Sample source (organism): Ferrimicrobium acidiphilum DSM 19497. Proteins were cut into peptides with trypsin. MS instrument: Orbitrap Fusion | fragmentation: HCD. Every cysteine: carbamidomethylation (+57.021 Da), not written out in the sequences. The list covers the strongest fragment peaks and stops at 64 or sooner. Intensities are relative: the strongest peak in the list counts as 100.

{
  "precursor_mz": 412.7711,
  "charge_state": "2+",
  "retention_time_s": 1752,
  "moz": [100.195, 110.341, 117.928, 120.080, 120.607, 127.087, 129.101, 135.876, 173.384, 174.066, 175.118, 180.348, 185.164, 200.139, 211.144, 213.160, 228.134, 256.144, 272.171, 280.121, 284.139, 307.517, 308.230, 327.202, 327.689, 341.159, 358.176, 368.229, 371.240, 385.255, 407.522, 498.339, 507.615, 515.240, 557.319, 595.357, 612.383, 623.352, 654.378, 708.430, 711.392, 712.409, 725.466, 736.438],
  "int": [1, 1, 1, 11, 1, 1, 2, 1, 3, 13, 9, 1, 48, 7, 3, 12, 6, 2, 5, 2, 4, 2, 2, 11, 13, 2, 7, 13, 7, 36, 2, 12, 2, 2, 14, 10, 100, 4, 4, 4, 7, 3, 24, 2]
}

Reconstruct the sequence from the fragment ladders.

Precursor neutral mass is 823.528 Da (m/z 412.7711, charge state 2+).

Start at 19.018 (water plus a proton) and follow the y series from the C-terminus:
y1 175.118: +156.100 = R
y3 385.255: +210.137 = maybe L/I + P; order not shown
y4 498.339: +113.084 = L/I
y5 612.383: +114.044 = N
y6 725.466: +113.083 = L/I
Last y ion to whole peptide (MH+): 99.07 = V

b series read N-terminus first; origin at a proton (1.007):
b2 213.160: +212.153 = maybe L/I + V; order not shown
b3 327.202: +114.042 = N

The steps fix VLNL[gap 210.137]R, where a mass stands for residues that they leave open. L is written for L/I.

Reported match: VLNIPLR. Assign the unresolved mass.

Gap 210.137 -> PL (210.137)
The whole peptide comes to 823.528 Da, against 823.528 measured.

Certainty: secure, 99%
Annotation: 175.118 [y1] | 185.164 [a2] | 200.139 [int LN-CO] | 211.144 [int IP] | 213.160 [b2] | 228.134 [int LN] | 327.202 [b3] | 368.229 [y3-NH3] | 385.255 [y3] | 498.339 [y4] | 595.357 [y5-NH3] | 612.383 [y5] | 725.466 [y6]